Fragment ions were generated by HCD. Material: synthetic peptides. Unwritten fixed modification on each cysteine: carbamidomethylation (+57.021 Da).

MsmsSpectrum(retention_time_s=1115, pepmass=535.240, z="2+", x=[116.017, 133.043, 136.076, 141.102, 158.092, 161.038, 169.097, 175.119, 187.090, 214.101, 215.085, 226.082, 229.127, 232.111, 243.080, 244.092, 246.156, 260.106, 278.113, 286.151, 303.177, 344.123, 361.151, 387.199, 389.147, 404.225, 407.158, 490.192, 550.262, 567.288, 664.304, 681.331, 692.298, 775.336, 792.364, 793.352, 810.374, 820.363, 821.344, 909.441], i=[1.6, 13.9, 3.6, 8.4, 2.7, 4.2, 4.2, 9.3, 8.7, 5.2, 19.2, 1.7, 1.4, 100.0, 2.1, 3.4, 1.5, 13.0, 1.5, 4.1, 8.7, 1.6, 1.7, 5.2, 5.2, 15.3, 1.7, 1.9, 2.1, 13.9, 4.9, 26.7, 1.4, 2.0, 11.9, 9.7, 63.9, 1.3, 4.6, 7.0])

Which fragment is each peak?
133.043 [a(1)] | 136.076 [immonium Y] | 158.092 [y(1)-NH3] | 175.119 [y(1)] | 226.082 [int EN-H2O] | 229.127 [y(2)-NH3] | 232.111 [a(2)] | 244.092 [int EN] | 246.156 [y(2)] | 260.106 [b(2)] | 278.113 [int NY] | 286.151 [y(3)-NH3] | 303.177 [y(3)] | 361.151 [a(3)] | 387.199 [y(4)-NH3] | 389.147 [b(3)] | 404.225 [y(4)] | 407.158 [int ENY] | 550.262 [y(5)-NH3] | 567.288 [y(5)] | 664.304 [y(6)-NH3] | 681.331 [y(6)] | 792.364 [y(7)-H2O] | 793.352 [y(7)-NH3] | 810.374 [y(7)] | 909.441 [y(8)]

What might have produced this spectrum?
CVENYTGAR [99%]

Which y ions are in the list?
y1, y2, y3, y4, y5, y6, y7 and y8.

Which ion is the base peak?
Ion a(2) is the peak at m/z 232.111: the first 2 residues (CV), charge 1+, minus CO.

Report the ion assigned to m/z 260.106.
At m/z 260.106: b(2), corresponding to the first 2 residues (CV), charge 1+.